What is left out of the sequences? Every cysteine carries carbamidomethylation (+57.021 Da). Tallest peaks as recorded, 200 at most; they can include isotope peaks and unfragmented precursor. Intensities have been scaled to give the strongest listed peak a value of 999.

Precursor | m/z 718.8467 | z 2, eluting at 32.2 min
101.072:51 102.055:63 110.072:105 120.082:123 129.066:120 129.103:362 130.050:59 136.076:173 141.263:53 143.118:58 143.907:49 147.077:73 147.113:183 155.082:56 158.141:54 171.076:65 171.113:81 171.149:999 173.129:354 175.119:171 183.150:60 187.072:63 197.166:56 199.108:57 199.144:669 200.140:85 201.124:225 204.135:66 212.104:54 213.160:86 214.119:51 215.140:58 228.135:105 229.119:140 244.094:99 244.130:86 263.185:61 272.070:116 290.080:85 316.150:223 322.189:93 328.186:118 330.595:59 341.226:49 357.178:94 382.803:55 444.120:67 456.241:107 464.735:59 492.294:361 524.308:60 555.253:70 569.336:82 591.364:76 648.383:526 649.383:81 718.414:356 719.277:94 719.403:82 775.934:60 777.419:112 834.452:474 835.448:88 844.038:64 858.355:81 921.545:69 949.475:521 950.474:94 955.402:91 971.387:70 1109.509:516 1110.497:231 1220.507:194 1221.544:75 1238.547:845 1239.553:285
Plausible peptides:
1. VVECDGEGVGLFR, probability 0.99
Chemical formula: C61H97N17O21S
Monoisotopic mass: 1435.6766 Da
Mass error: +1.6 ppm
Explained intensity: 60%
Cleavages seen: 10 of 12
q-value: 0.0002
Species: Anaerostipes caccae
Measured neutral mass: 1435.679 Da
Ions assigned: 102.055 [immonium E], 120.082 [immonium F], 143.118 [int. GL-CO], 171.113 [int. GL], 171.149 [a2], 175.119 [y1], 187.072 [int. GE], 199.144 [b2], 201.124 [int. VE-CO], 214.119 [int. GVG], 229.119 [int. VE], 244.094 [int. GEG], 272.070 [int. EC-H2O], 290.080 [int. EC], 322.189 [y2], 328.186 [b3], 492.294 [y4], 555.253 [y10^2+], 591.364 [y5], 648.383 [y6], 649.383 [y6 M+1], 777.419 [y7], 834.452 [y8], 835.448 [y8 M+1], 949.475 [y9], 950.474 [y9 M+1], 1109.509 [y10], 1238.547 [y11], 1239.553 [y11 M+1]

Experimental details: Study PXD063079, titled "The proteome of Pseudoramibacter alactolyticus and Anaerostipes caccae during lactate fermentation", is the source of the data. Organisms in this study: Anaerostipes caccae and Pseudoramibacter alactolyticus. Sample conditions: material: cells; time: mid-exponential phase. Protease for the digest: trypsin. MS/MS on Q Exactive, fragmentation by HCD.